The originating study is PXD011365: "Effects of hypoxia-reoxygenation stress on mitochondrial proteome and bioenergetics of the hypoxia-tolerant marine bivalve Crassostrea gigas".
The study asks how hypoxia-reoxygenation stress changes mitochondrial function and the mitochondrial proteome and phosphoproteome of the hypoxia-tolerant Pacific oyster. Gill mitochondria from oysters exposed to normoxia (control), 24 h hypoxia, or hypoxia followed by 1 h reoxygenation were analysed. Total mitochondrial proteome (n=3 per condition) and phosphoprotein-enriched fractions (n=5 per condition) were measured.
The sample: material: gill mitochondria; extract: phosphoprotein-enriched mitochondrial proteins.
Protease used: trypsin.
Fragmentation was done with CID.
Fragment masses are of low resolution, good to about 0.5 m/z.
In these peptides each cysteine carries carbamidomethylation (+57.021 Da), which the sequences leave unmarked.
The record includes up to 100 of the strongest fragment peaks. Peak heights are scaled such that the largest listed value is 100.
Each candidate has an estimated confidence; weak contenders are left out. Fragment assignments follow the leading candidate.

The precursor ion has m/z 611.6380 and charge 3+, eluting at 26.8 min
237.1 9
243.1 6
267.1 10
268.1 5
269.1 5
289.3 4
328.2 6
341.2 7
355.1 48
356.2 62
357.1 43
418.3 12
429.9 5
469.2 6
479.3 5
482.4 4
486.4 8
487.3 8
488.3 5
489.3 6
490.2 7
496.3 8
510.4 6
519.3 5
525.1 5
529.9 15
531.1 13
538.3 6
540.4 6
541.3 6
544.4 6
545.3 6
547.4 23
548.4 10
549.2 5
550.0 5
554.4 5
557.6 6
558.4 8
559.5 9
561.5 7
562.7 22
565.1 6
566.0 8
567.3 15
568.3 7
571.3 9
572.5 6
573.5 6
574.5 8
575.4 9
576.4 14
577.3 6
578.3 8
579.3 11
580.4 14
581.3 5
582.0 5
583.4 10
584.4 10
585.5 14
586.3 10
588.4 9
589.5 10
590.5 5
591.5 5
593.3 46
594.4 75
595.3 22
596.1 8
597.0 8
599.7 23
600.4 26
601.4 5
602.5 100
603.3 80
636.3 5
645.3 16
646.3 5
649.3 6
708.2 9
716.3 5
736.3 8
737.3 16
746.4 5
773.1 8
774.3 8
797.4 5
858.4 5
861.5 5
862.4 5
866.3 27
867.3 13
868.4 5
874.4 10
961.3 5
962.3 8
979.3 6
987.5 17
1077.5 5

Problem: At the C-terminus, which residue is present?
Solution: Arginine, written R.

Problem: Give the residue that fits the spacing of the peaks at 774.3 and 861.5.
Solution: Observed 87.2, residue mass 87.0, matched to serine (S).

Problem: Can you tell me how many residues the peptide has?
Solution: 15 residues.

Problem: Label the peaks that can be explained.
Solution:
| m/z | ion |
|---|---|
| 289.3 | y2 |
| 418.3 | y3 |
| 469.2 | b4-H2O |
| 588.4 | a5 |
| 600.4 | y10-H2O(2+) |
| 645.3 | y5 |
| 646.3 | y5 M+1 |
| 774.3 | y6 |
| 858.4 | b7 |
| 861.5 | y7 |

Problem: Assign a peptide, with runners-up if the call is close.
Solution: KKTEEEINSENIENR (high, 99%)

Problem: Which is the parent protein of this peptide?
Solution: non-specific serine/threonine protein kinase (CGI_10009721, K1Q317), residues 837 to 851.